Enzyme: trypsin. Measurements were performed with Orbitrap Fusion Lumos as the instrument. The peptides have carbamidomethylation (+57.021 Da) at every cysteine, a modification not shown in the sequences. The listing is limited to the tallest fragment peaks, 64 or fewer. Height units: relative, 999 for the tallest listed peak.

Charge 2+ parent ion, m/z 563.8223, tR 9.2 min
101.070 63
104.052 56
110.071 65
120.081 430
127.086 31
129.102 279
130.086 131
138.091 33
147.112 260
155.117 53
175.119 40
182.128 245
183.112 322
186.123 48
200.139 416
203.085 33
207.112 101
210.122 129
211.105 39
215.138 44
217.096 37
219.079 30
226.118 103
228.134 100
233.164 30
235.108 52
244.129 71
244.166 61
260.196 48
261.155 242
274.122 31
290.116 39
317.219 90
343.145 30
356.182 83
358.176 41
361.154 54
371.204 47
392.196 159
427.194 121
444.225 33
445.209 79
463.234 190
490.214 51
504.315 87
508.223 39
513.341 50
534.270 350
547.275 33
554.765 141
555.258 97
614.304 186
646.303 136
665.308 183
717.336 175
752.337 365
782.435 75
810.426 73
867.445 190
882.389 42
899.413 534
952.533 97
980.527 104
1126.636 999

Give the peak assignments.
m/z 147.112: y(1)
m/z 260.196: y(2)
m/z 317.219: y(3)
m/z 513.341: y(5)
m/z 371.204: b(3)
m/z 614.304: b(5)
m/z 356.182: b(6)++
m/z 810.426: b(7)
m/z 867.445: b(8)
m/z 980.527: b(9)
m/z 129.102: y(1)-H2O
m/z 130.086: y(1)-NH3
m/z 952.533: y(9)-H2O
m/z 782.435: a(7)
m/z 1126.636: prec

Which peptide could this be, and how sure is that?
RVDGWPVGLK
Confidence: 99%
Another precursor seems to contribute: QVFSMAAMNK (2+), giving b(2) 228.134, y(2) 261.155, y(3) 392.196, y(4) 463.234, y(5) 534.270, y(6) 665.308, y(7) 752.337, y(8) 899.413